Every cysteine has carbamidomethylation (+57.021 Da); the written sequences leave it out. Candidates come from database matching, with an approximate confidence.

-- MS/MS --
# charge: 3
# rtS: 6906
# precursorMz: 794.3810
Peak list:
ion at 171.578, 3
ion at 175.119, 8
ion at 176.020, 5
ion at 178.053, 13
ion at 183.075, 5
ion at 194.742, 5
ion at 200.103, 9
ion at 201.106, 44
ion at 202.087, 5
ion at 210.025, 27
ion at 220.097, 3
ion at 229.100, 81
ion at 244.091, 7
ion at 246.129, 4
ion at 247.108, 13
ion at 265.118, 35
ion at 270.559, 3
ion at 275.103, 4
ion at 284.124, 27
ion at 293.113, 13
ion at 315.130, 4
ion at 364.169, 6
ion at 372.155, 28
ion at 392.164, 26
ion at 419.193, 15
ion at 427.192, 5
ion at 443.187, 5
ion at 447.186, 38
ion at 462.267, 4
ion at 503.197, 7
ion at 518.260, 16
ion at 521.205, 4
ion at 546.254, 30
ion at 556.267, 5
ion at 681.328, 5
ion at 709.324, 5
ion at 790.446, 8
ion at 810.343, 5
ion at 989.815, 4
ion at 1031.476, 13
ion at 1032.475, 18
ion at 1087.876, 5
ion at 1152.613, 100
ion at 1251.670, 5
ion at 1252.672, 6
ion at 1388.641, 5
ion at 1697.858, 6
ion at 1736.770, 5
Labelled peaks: y1 (175.119), a2 (265.118), b2-H2O (275.103), int PGE (284.124), b2 (293.113), b3-H2O (372.155), int YPM (392.164), int YPGE (447.186), y4 (462.267), b4-H2O (503.197), b4 (521.205), int PGEYV (546.254), y7 (790.446), y11 (1152.613), y12 (1251.670), y12 iso1 (1252.672), y16 (1697.858)
First choice: EYPMYPGEYVPAGHNTLSSLR (confidence 90%)
Modifications: none | Monoisotopic mass: 2380.1158 Da | Mass error: +2.3 ppm | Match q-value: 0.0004 | Observed mass: 2380.121 Da | Stretches of unproven order: E1-Y2, P3-M4, P6-Y9, P11-H14, N15-L17, S18-L20

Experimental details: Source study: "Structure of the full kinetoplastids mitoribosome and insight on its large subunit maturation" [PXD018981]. The study's record names Leishmania tarentolae and Trypanosoma cruzi cruzi. The peptides result from digestion with trypsin. MS2 spectra: HCD, acquired on Q Exactive.